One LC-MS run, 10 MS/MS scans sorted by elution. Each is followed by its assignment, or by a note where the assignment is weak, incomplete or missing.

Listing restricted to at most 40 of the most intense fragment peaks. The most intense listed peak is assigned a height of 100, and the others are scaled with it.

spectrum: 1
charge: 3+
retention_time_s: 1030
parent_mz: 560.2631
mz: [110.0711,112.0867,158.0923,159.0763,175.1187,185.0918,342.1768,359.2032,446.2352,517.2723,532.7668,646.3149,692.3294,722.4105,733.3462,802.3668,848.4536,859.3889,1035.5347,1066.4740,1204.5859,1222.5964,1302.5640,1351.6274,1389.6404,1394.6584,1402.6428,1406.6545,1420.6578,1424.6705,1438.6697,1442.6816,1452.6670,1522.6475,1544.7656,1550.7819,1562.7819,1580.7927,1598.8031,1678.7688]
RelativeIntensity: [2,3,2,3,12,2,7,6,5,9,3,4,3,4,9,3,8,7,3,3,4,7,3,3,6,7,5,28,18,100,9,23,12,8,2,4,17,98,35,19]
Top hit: [+304.2071]-SSSRGS[+79.9663]SEASPSR
Chance of being right: 98%
Order not fixed by the main ion series: S1-R4, G5-S6, P11-S12
Explained peaks:
y1	175.12
y3	359.20
y4	446.24
y5	517.27
y6	646.31
y7	733.35
b4	722.41
y1-NH3	158.09
y3-NH3	342.18
y8-H3PO4	802.37
y9-H3PO4	859.39
b6-H3PO4	848.45
b8-H3PO4 2+	532.77
b10-H3PO4	1222.60
b10-H2O	1302.56
parent	1678.77
R-NH3 immonium	112.09

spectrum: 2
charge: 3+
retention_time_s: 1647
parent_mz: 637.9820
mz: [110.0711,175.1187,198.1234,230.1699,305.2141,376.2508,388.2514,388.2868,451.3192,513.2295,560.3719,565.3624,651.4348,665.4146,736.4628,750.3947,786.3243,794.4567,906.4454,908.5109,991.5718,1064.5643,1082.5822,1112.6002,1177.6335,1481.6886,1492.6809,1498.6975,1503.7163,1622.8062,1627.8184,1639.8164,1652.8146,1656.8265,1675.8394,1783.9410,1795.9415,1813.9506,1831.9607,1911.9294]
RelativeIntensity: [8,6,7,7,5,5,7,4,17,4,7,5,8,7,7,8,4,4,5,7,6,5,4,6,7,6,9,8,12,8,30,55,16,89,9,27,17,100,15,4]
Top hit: [+304.2071]-AASSESS[+79.9663]GDREK[+304.2071]
Chance of being right: 55%
Lower-ranked matches: [+304.2071]-AASSES[+79.9663]SGDREK[+304.2071] 30%
Localization is not certain.
Explained peaks (first sequence):
y1	451.32
y3	736.46
y5	908.51
b1	376.25
b5	750.39
y7-H3PO4	1064.56
b7-H3PO4	906.45
parent	1911.93
cleaved tag	305.21

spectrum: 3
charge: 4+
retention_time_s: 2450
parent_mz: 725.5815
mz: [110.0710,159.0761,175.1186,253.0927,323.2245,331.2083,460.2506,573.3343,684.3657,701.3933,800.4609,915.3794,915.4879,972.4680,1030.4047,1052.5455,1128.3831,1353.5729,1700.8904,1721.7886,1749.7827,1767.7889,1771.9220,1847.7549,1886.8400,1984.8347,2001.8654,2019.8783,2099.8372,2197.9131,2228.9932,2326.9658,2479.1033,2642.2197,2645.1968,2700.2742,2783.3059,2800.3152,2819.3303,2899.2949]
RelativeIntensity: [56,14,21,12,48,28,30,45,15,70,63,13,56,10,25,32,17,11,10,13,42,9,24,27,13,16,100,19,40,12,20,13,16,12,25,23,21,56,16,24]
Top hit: [+304.2071]-T[+79.9663]GESARSEDDAASGEHDVQIEGVR
Chance of being right: 65%
Lower-ranked matches: [+304.2071]-TGES[+79.9663]ARSEDDAASGEHDVQIEGVR 10%; [+304.2071]-TGESARS[+79.9663]EDDAASGEHDVQIEGVR 10%
Localization is not certain.
Explained peaks (first sequence):
y1	175.12
y3	331.21
y4	460.25
y5	573.33
y6	701.39
y7	800.46
y8	915.49
y9	1052.55
b15	1847.75
b17	2099.84
b19	2326.97
y6-NH3	684.37
b15-H3PO4	1749.78
b15-H2O 2+	915.38
b16-H3PO4	1886.84
b17-H3PO4	2001.87
b19-H3PO4	2228.99
parent	2899.29
internal-SA	159.08
internal-HD	253.09
H immonium	110.07

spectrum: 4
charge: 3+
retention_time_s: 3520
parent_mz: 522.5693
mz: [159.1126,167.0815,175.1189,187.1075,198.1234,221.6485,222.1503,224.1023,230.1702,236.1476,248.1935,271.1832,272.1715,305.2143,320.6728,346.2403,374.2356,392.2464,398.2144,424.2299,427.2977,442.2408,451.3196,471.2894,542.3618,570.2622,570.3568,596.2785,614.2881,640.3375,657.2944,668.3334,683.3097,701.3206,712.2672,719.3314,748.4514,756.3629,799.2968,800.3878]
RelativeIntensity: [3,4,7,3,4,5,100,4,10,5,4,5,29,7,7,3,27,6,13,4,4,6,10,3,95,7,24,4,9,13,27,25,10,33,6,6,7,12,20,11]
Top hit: [+304.2071]-S[+79.9663]PVVSGDTS[+79.9663]PR
Chance of being right: 85%
Lower-ranked matches: [+304.2071]-S[+79.9663]PVVSGDT[+79.9663]SPR 15%
Localization is not certain.
Order not fixed by the main ion series: S1-V3, G6-S9
Explained peaks (first sequence):
y1	175.12
y2	272.17
y6	712.27
y7	799.30
b3	668.33
y4-H3PO4	442.24
y6-H3PO4	614.29
y7-H3PO4	701.32
y8-H3PO4	800.39
b2-H3PO4	471.29
b3-H3PO4	570.36
a3	640.34
cleaved tag	305.21

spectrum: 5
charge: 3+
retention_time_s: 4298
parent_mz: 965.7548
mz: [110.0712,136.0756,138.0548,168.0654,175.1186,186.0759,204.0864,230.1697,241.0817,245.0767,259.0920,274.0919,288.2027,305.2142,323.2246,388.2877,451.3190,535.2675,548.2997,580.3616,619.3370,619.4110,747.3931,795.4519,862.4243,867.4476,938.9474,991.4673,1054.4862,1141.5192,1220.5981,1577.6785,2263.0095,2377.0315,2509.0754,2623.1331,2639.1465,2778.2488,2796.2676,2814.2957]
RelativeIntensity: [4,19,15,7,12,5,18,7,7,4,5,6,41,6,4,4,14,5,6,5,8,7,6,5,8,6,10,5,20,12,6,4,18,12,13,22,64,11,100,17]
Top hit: [+304.2071]-DDAS[+79.9663]MDREENQAGQNGYLNDIR
Chance of being right: 60%
Explained peaks:
y1	175.12
y2	288.20
y11	1220.60
y16 2+	938.95
b2	535.27
y20-H3PO4	2263.01
b11-H3PO4	1577.68
Y immonium	136.08
cleaved tag	305.21

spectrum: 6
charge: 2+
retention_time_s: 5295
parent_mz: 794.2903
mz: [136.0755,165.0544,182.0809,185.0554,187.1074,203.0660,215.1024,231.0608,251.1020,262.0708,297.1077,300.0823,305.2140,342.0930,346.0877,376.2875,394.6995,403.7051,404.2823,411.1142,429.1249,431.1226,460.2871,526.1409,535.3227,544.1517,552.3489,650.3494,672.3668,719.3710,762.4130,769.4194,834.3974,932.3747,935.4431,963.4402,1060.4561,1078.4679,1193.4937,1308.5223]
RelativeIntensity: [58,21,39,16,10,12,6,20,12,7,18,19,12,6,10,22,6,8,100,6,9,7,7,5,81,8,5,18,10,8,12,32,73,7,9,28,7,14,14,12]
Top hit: [+304.2071]-VMDS[+79.9663]DEDDDY
Chance of being right: 99%
Order not fixed by the main ion series: S4-D5, E6-D8
Explained peaks:
y1	182.08
y2	297.11
b1	404.28
b2	535.32
b3	650.35
b5	932.37
b4-H3PO4	719.37
b5-H3PO4	834.40
b6-H3PO4	963.44
b7-H3PO4	1078.47
b8-H3PO4	1193.49
b9-H3PO4	1308.52
a1	376.29
internal-DD-CO	203.07
internal-DD	231.06
internal-DDD	346.09
Y immonium	136.08
cleaved tag	305.21

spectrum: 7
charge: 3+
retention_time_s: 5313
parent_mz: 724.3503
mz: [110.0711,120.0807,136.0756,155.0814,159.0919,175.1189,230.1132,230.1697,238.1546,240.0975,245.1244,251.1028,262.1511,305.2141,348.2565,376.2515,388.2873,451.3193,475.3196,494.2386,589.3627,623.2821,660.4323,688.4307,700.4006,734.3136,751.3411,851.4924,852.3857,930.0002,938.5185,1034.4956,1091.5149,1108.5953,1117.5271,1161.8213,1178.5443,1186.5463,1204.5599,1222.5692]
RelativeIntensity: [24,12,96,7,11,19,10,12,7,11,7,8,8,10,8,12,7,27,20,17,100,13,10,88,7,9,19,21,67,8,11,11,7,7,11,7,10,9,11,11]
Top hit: [+304.2071]-AVNVYSTS[+79.9663]ITQETMSR
Chance of being right: 85%
Lower-ranked matches: [+304.2071]-AVNVYST[+79.9663]SITQETMSR 10%
Localization is not certain.
Order not fixed by the main ion series: T7-I9, T13-M14
Explained peaks (first sequence):
y1	175.12
y2	262.15
y4	494.24
y5	623.28
y6	751.34
y7	852.39
b1	376.25
b2	475.32
b3	589.36
b4	688.43
b5	851.49
b6	938.52
y2-NH3	245.12
y6-NH3	734.31
y9-H3PO4	1034.50
y11-H3PO4	1222.57
b8-H3PO4	1108.60
a1	348.26
a4	660.43
internal-TQ	230.11
internal-YS	251.10
Y immonium	136.08
cleaved tag	305.21

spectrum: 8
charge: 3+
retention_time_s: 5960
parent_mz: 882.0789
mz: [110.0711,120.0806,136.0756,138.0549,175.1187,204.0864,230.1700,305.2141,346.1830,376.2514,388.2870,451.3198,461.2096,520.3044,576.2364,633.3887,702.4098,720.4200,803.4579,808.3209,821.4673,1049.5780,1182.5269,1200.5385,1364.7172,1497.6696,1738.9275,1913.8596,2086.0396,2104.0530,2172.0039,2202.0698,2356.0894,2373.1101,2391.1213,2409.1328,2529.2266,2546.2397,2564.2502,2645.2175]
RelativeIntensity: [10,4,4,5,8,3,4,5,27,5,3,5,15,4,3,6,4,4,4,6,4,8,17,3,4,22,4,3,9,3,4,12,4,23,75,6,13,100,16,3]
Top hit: [+304.2071]-AGSISTLDSLDFARYS[+79.9663]DDGNR
Chance of being right: 98%
Order not fixed by the main ion series: G2-S3, L7-D8, S9-D11, F12-R14, Y15-S16, G19-N20
Explained peaks:
y1	175.12
y3	346.18
y4	461.21
y5	576.24
b1	376.25
b3	520.30
b4	633.39
b5	720.42
b6	821.47
b8	1049.58
b11	1364.72
b14	1738.93
y7-H3PO4	808.32
y10-H3PO4	1182.53
y13-H3PO4	1497.67
y17-H3PO4	1913.86
b5-H2O	702.41
b6-H2O	803.46
b17-H3PO4	2086.04
F immonium	120.08
Y immonium	136.08
cleaved tag	305.21

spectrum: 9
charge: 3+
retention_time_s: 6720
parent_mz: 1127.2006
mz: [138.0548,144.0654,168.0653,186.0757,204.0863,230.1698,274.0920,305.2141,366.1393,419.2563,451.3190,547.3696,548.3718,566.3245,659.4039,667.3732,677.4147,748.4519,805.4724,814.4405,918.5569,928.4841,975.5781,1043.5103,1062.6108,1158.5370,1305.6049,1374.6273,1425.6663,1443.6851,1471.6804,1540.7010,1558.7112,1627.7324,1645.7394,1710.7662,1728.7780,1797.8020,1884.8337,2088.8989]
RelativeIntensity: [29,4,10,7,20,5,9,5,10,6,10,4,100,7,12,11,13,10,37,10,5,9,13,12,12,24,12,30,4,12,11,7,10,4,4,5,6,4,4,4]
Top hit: [+304.2071]-NFTFNDDFS[+79.9663]PSSTSSADLSGLGAEPK[+304.2071]
Chance of being right: 85%
Lower-ranked matches: [+304.2071]-NFTFNDDFSPS[+79.9663]STSSADLSGLGAEPK[+304.2071] 5%
Localization is not certain.
Order not fixed by the main ion series: S9-L18
Explained peaks (first sequence):
y1	451.32
y2	548.37
y3	677.41
y4	748.45
y5	805.47
y6	918.56
y7	975.58
y8	1062.61
b1	419.26
b2	566.32
b3	667.37
b4	814.44
b5	928.48
b6	1043.51
b7	1158.54
b8	1305.60
y3-H2O	659.40
b9-H3PO4	1374.63
b10-H3PO4	1471.68
b11-H3PO4	1558.71
b12-H3PO4	1645.74
cleaved tag	305.21

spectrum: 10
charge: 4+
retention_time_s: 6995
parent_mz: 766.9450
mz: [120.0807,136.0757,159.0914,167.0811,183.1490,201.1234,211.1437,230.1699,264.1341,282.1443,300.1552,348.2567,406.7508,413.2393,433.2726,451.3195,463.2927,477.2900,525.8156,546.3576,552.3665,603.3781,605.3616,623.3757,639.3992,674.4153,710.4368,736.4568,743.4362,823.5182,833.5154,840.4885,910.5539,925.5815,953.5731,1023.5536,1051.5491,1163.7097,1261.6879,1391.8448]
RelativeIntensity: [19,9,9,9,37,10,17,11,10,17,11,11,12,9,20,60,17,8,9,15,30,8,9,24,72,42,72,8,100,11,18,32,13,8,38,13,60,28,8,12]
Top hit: [+304.2071]-QLQS[+79.9663]PLPLPTTLPLLSASIASTK[+304.2071]
Chance of being right: 99%
Order not fixed by the main ion series: S4-L6, P7-L8, P9-L12, P13-A17
Explained peaks:
y1	451.32
y2	552.37
y3	639.40
y4	710.44
y5	823.52
y6	910.55
y11	1391.84
b1	433.27
b2	546.36
b3	674.42
b6	1051.55
b8	1261.69
b4-H3PO4	743.44
b5-H3PO4	840.49
b6-H3PO4	953.57
b8-H3PO4	1163.71
a6	1023.55
internal-PL-CO	183.15
internal-LS	201.12
internal-PL	211.14
internal-PTT-H2O	282.14
internal-PTT	300.16
internal-LPTT	413.24
internal-PLPTTL	623.38

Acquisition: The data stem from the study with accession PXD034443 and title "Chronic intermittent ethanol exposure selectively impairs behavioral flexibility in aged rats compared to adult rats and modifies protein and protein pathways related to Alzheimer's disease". Sampled organism(s): Rattus norvegicus. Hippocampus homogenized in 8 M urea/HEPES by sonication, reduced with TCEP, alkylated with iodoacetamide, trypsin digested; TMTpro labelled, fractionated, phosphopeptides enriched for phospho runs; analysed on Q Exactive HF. Digestion: trypsin. The data come from Q Exactive HF.